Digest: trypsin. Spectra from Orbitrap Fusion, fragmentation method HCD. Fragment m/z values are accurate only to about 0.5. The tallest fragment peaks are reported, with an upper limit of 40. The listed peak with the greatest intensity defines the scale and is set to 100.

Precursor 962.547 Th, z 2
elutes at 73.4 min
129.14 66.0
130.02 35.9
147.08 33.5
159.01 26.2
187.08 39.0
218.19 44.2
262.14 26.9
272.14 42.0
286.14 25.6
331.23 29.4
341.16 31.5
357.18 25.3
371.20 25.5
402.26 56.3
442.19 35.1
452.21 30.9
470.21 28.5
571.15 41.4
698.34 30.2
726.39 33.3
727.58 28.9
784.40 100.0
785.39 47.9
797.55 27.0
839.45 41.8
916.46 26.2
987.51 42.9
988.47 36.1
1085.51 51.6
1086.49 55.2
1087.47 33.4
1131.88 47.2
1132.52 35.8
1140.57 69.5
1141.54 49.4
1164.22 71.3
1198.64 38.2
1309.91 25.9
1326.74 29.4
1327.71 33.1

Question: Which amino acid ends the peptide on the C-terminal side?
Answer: The residue is lysine (K).

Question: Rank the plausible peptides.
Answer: VSLGLKQLGEDPWVAIAK
Match probability: 99%

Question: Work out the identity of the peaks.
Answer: y1 (147.08); y2 (218.19); y3 (331.23); y4 (402.26); y7 (784.40); y10 (1085.51); y11 (1198.64); y12 (1326.74); b2 (187.08); b4 (357.18); b5 (470.21); b7 (726.39); b8 (839.45); b11 (1140.57); b15++ (797.55); y1-H2O (129.14); b5-H2O (452.21); a3 (272.14); imm. W (159.01); y7 13C (785.39); b11 13C (1141.54)

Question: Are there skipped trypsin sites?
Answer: Cleavage did not occur after K6; the total is 1.